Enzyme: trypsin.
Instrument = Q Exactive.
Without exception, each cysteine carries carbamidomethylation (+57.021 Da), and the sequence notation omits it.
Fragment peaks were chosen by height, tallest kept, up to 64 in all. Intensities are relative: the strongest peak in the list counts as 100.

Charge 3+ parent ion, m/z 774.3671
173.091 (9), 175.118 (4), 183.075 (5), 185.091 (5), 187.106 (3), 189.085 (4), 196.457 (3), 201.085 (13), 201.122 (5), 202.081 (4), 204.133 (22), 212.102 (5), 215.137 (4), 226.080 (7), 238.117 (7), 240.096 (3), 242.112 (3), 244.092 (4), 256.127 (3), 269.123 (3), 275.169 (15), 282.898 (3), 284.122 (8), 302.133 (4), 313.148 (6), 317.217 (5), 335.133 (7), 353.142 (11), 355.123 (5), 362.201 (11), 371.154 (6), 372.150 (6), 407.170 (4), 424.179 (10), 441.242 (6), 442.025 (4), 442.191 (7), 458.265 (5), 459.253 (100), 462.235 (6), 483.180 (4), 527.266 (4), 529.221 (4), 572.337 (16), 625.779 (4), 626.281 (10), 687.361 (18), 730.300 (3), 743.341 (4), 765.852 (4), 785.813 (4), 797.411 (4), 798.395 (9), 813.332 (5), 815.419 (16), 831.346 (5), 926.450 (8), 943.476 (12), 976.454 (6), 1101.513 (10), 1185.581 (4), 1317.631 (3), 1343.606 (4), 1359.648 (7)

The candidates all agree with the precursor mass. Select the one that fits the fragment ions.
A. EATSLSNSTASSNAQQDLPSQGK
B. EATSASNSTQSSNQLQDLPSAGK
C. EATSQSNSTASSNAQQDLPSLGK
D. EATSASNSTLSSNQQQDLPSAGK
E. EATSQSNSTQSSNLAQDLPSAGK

Which one? D, EATSASNSTLSSNQQQDLPSAGK. Count of matched b and y ions: 5 for A, 9 for B, 4 for C, 12 for D and 9 for E.

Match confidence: 99%
Annotation: 459.253 [y5], 204.133 [y2], 687.361 [y7], 815.419 [y8], 572.337 [y6], 275.169 [y3], 201.085 [b2], 943.476 [y9], 362.201 [y4], 173.091 [a2], 798.395 [y8-NH3], 284.122 [b3-H2O], 926.450 [y9-NH3], 442.191 [b5-H2O], 1359.648 [y13], 238.117 [internal PSA-H2O], 313.148 [internal PSAG], 372.150 [internal QQD], 371.154 [b4-H2O], 441.242 [y5-H2O], 201.122 [internal LS], 183.075 [b2-H2O], 185.091 [internal PS], 831.346 [b9-H2O], 244.092 [internal QD], 215.137 [internal TL], 1185.581 [y11], 797.411 [y8-H2O], 529.221 [b6-H2O], 189.085 [internal TS], 202.081 [internal SN], 302.133 [b3], 527.266 [y10-H2O 2+], 256.127 [internal PSA], 187.106 [y2-NH3], 730.300 [b8-H2O]